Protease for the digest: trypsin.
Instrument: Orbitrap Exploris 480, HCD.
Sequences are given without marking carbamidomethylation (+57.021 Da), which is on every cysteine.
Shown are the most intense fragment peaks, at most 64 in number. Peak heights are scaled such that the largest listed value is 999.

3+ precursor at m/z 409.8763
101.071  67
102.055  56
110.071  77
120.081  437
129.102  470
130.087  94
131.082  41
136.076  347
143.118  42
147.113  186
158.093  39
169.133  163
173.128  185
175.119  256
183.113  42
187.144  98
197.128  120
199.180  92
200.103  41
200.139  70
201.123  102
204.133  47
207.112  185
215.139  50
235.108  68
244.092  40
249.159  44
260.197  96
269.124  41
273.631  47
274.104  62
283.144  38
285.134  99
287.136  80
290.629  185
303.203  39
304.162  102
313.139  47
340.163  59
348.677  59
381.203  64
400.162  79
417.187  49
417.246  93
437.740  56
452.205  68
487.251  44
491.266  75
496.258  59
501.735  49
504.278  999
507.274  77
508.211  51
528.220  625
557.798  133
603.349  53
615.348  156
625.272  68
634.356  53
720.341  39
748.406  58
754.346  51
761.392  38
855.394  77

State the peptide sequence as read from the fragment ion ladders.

From precursor m/z 409.8763 and charge 3+, the neutral mass comes to 1226.607 Da.

y series, read from the C-terminus, beginning at water plus a proton (19.018):
y1 175.119: +156.101 = R
y2 304.162: +129.043 = E
y3 417.246: +113.084 = L/I
y4 504.278: +87.032 = S
y5 603.349: +99.071 = V
Subtract the last y ion from the whole peptide (MH+): 624.27 = a gap of unknown composition

b ladder from the N-terminus, baseline proton = 1.007:
b2 285.134: +284.127 = a mass that would fit F + H
b3 400.162: +115.028 = D
b4 528.220: +128.058 = Q
b5 625.272: +97.052 = P

Combined: <gap 284.127>DQPVSLER. These steps give only the mass of each gap. Read L as L or I.

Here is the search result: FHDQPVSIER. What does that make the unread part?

FH accounts for the 284.127 gap (calc. 284.127).
The whole peptide comes to 1226.604 Da, against 1226.607 measured.

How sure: 99%
Assignments:
  175.119 y1 +R
  304.162 y2 +E
  417.246 y3 +I
  504.278 y4 +S
  603.349 y5 +V
  285.134 b2 +FH
  400.162 b3 +D
  528.220 b4 +Q
  625.272 b5 +P
  313.139 b5++
  158.093 y1-NH3
  287.136 y2-NH3
  487.251 y4-NH3
  169.133 int PV-CO
  173.128 int SI-CO
  183.113 int SI-H2O
  197.128 int PV
  201.123 int SI
  244.092 int DQ
  101.071 imm(Q)
  102.055 imm(E)
  110.071 imm(H)
  120.081 imm(F)